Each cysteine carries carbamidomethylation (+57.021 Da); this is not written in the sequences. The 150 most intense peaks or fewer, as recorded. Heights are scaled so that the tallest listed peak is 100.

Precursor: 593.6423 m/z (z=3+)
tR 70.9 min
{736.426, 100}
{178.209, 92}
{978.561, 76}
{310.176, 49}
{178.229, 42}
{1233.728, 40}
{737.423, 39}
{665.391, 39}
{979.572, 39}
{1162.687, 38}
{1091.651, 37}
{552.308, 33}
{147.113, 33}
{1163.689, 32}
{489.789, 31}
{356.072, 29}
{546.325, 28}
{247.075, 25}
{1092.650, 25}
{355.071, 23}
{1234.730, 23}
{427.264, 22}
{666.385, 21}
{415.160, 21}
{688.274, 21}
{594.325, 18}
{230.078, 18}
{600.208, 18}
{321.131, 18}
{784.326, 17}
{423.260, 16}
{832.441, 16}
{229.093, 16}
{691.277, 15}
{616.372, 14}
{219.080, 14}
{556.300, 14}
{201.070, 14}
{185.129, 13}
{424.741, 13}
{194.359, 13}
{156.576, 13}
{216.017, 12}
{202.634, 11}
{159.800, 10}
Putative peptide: MDNNAAAIK(+114.04)ALELYK (prob. 99%)
PTMs: a diglycine remnant of ubiquitin on K9; Chemical formula: C77H127N21O25S; Calculated mass: 1777.9033 Da; Mass error: +1.0 ppm; Intensity explained: 66%; Bonds covered: 11 of 14; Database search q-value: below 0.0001; Species: Homo sapiens; Observed mass: 1777.905 Da; Order not fixed by the main ion series: M1-D2, N3-A5
What each peak is:
ion	m/z
y1	147.113
y2	310.176
y3	423.260
y4	552.308
y5	665.391
y6	736.426
y7	978.561
y7^2	489.789
y8	1091.651
y8^2	546.325
y9	1162.687
y10	1233.728
b2	247.075
b7	688.274
b6-NH3	600.208
b8-NH3	784.326
a2	219.080
internal-AI	185.129
internal-NN	229.093
internal-DN	230.078
internal-DNNA	415.160
internal-AIK(+114.04)	427.264
y7 isotope	979.572
y8 isotope	1092.650
y9 isotope	1163.689
y10 isotope	1234.730

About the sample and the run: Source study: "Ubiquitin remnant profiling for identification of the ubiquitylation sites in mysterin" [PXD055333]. Species of origin: Homo sapiens. The sample: strain: HEK293T; material: cells; extract: K-ε-GG ubiquitin remnant peptide enrichment. The digesting enzyme was trypsin. Acquired on Orbitrap Fusion Lumos with HCD.